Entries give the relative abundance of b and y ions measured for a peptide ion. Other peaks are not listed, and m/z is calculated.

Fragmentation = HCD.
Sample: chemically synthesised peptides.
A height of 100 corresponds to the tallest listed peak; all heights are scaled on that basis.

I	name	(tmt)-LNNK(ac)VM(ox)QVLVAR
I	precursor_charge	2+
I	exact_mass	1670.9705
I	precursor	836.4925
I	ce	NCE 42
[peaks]
  m/z:175.119 i:100 annotation:y1
  m/z:246.156 i:23 annotation:y2
  m/z:343.254 i:71 annotation:b1
  m/z:345.224 i:13 annotation:y3
  m/z:457.297 i:48 annotation:b2
  m/z:458.309 i:26 annotation:y4
  m/z:494.278 i:8 annotation:b6^2+
  m/z:557.377 i:12 annotation:y5
  m/z:571.340 i:41 annotation:b3
  m/z:685.436 i:23 annotation:y6
  m/z:741.446 i:86 annotation:b4
  m/z:840.514 i:52 annotation:b5
  m/z:987.549 i:4 annotation:b6
  m/z:1115.608 i:3 annotation:b7

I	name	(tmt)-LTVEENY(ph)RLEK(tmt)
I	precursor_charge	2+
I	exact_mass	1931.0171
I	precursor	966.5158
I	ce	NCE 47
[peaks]
  m/z:343.254 i:100 annotation:b1
  m/z:376.276 i:54 annotation:y1
  m/z:444.302 i:87 annotation:b2
  m/z:505.318 i:27 annotation:y2
  m/z:543.370 i:31 annotation:b3
  m/z:618.402 i:28 annotation:y3
  m/z:672.413 i:42 annotation:b4
  m/z:801.456 i:16 annotation:b5
  m/z:915.498 i:12 annotation:b6

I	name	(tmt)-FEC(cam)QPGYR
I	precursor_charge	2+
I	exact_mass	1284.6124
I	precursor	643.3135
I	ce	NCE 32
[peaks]
  m/z:175.119 i:59 annotation:y1
  m/z:338.182 i:4 annotation:y2
  m/z:377.239 i:26 annotation:b1
  m/z:395.204 i:2 annotation:y3
  m/z:492.257 i:36 annotation:y4
  m/z:506.281 i:39 annotation:b2
  m/z:620.315 i:8 annotation:y5
  m/z:666.312 i:32 annotation:b3
  m/z:780.346 i:40 annotation:y6
  m/z:794.370 i:100 annotation:b4
  m/z:909.388 i:37 annotation:y7
  m/z:948.445 i:39 annotation:b6
  m/z:1111.508 i:32 annotation:b7

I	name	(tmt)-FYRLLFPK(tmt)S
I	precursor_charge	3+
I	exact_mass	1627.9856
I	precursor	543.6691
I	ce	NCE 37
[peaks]
  m/z:280.684 i:10 annotation:y3^2+
  m/z:348.705 i:17 annotation:b3^2+
  m/z:354.218 i:2 annotation:y4^2+
  m/z:377.239 i:9 annotation:b1
  m/z:405.247 i:8 annotation:b4^2+
  m/z:461.789 i:10 annotation:b5^2+
  m/z:463.308 i:12 annotation:y2
  m/z:535.323 i:14 annotation:b6^2+
  m/z:540.302 i:9 annotation:b2
  m/z:560.361 i:100 annotation:y3
  m/z:583.850 i:3 annotation:b7^2+
  m/z:626.884 i:6 annotation:y8^2+
  m/z:707.429 i:33 annotation:y4
  m/z:809.487 i:1 annotation:b4
  m/z:820.513 i:7 annotation:y5
  m/z:922.571 i:4 annotation:b5
  m/z:933.597 i:8 annotation:y6
  m/z:1069.640 i:9 annotation:b6

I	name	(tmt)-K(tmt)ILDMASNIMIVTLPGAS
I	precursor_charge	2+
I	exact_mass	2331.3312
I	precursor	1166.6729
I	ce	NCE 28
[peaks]
  m/z:331.161 i:52 annotation:y4
  m/z:444.245 i:9 annotation:y5
  m/z:644.361 i:2 annotation:y7
  m/z:722.934 i:35 annotation:b9^2+
  m/z:788.454 i:69 annotation:b10^2+
  m/z:844.996 i:100 annotation:b11^2+
  m/z:894.530 i:69 annotation:b12^2+
  m/z:928.623 i:6 annotation:b4
  m/z:945.054 i:48 annotation:b13^2+
  m/z:1001.596 i:4 annotation:b14^2+
  m/z:1444.860 i:4 annotation:b9
  m/z:1575.900 i:4 annotation:b10
  m/z:1688.984 i:2 annotation:b11
  m/z:1788.053 i:4 annotation:b12

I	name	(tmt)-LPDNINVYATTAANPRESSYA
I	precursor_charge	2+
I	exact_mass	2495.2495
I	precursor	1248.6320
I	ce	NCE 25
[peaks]
  m/z:343.254 i:100 annotation:b1
  m/z:555.334 i:84 annotation:b3
  m/z:669.377 i:5 annotation:b4
  m/z:782.461 i:14 annotation:b5
  m/z:809.379 i:21 annotation:y7
  m/z:896.504 i:6 annotation:b6
  m/z:923.422 i:10 annotation:y8
  m/z:971.023 i:7 annotation:b16^2+
  m/z:994.459 i:9 annotation:y9
  m/z:995.572 i:14 annotation:b7
  m/z:1035.545 i:13 annotation:b17^2+
  m/z:1065.496 i:7 annotation:y10
  m/z:1077.509 i:40 annotation:y20^2+
  m/z:1079.061 i:5 annotation:b18^2+
  m/z:1122.577 i:7 annotation:b19^2+
  m/z:1158.636 i:11 annotation:b8
  m/z:1166.544 i:7 annotation:y11
  m/z:1204.108 i:20 annotation:b20^2+
  m/z:1229.673 i:8 annotation:b9
  m/z:1267.591 i:13 annotation:y12
  m/z:1330.720 i:5 annotation:b10
  m/z:1338.628 i:11 annotation:y13
  m/z:1501.692 i:11 annotation:y14
  m/z:1687.885 i:6 annotation:b14
  m/z:1714.803 i:6 annotation:y16
  m/z:1941.930 i:6 annotation:y18

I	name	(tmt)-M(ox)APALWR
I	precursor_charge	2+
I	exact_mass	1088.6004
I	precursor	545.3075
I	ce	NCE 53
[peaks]
  m/z:175.119 i:100 annotation:y1
  m/z:361.198 i:16 annotation:y2
  m/z:377.206 i:12 annotation:b1
  m/z:448.243 i:11 annotation:b2
  m/z:474.282 i:6 annotation:y3
  m/z:616.333 i:3 annotation:b4
  m/z:642.372 i:15 annotation:y5
  m/z:713.409 i:21 annotation:y6

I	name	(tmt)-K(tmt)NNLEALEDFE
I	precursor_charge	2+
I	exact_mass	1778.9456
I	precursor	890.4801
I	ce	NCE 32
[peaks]
  m/z:148.060 i:2 annotation:y1
  m/z:295.129 i:7 annotation:y2
  m/z:410.156 i:1 annotation:y3
  m/z:529.324 i:44 annotation:b5^2+
  m/z:539.198 i:1 annotation:y4
  m/z:564.843 i:57 annotation:b6^2+
  m/z:587.428 i:3 annotation:b1
  m/z:621.385 i:33 annotation:b7^2+
  m/z:685.906 i:32 annotation:b8^2+
  m/z:701.471 i:2 annotation:b2
  m/z:743.419 i:100 annotation:b9^2+
  m/z:815.514 i:3 annotation:b3
  m/z:816.953 i:8 annotation:b10^2+
  m/z:928.598 i:3 annotation:b4
  m/z:1057.641 i:7 annotation:b5
  m/z:1128.678 i:6 annotation:b6
  m/z:1241.762 i:3 annotation:b7
  m/z:1370.804 i:1 annotation:b8
  m/z:1485.831 i:1 annotation:b9

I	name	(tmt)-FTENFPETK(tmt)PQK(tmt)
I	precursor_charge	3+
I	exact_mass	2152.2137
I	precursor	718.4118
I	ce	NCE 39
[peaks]
  m/z:376.276 i:28 annotation:y1
  m/z:377.239 i:24 annotation:b1
  m/z:478.286 i:12 annotation:b2
  m/z:479.826 i:9 annotation:y4^2+
  m/z:504.334 i:7 annotation:y2
  m/z:530.350 i:13 annotation:y5^2+
  m/z:601.387 i:100 annotation:y3
  m/z:607.329 i:26 annotation:b3
  m/z:643.398 i:29 annotation:y7^2+
  m/z:716.932 i:7 annotation:y8^2+
  m/z:721.372 i:44 annotation:b4
  m/z:773.953 i:4 annotation:y9^2+
  m/z:776.924 i:13 annotation:b9^2+
  m/z:838.475 i:4 annotation:y10^2+
  m/z:868.440 i:26 annotation:b5
  m/z:888.998 i:6 annotation:y11^2+
  m/z:958.645 i:5 annotation:y4
  m/z:1094.536 i:6 annotation:b7
  m/z:1195.583 i:3 annotation:b8
  m/z:1285.788 i:11 annotation:y7

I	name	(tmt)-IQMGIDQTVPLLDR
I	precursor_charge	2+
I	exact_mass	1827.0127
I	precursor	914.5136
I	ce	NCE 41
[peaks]
  m/z:175.119 i:100 annotation:y1
  m/z:290.146 i:9 annotation:y2
  m/z:343.254 i:66 annotation:b1
  m/z:403.230 i:7 annotation:y3
  m/z:471.313 i:64 annotation:b2
  m/z:516.314 i:3 annotation:y4
  m/z:585.330 i:1 annotation:y10^2+
  m/z:602.353 i:20 annotation:b3
  m/z:613.367 i:43 annotation:y5
  m/z:659.375 i:42 annotation:b4
  m/z:679.361 i:2 annotation:y12^2+
  m/z:712.435 i:10 annotation:y6
  m/z:772.459 i:21 annotation:b5
  m/z:813.483 i:6 annotation:y7
  m/z:887.486 i:39 annotation:b6
  m/z:941.541 i:43 annotation:y8
  m/z:1015.544 i:15 annotation:b7
  m/z:1056.568 i:7 annotation:y9
  m/z:1116.592 i:11 annotation:b8
  m/z:1169.652 i:3 annotation:y10
  m/z:1215.661 i:3 annotation:b9
  m/z:1226.674 i:9 annotation:y11
  m/z:1357.714 i:7 annotation:y12
  m/z:1485.773 i:4 annotation:y13
  m/z:1653.908 i:2 annotation:b13

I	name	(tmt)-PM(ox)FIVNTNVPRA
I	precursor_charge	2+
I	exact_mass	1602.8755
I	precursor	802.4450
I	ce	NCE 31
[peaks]
  m/z:343.209 i:67 annotation:y3
  m/z:474.258 i:17 annotation:b2
  m/z:556.320 i:22 annotation:y5
  m/z:621.327 i:42 annotation:b3
  m/z:734.411 i:78 annotation:b4
  m/z:757.921 i:56 annotation:b11^2+
  m/z:771.411 i:75 annotation:y7
  m/z:833.479 i:58 annotation:b5
  m/z:870.479 i:100 annotation:y8
  m/z:947.522 i:25 annotation:b6
  m/z:983.563 i:89 annotation:y9
  m/z:1130.632 i:89 annotation:y10
  m/z:1162.613 i:56 annotation:b8
  m/z:1261.681 i:89 annotation:b9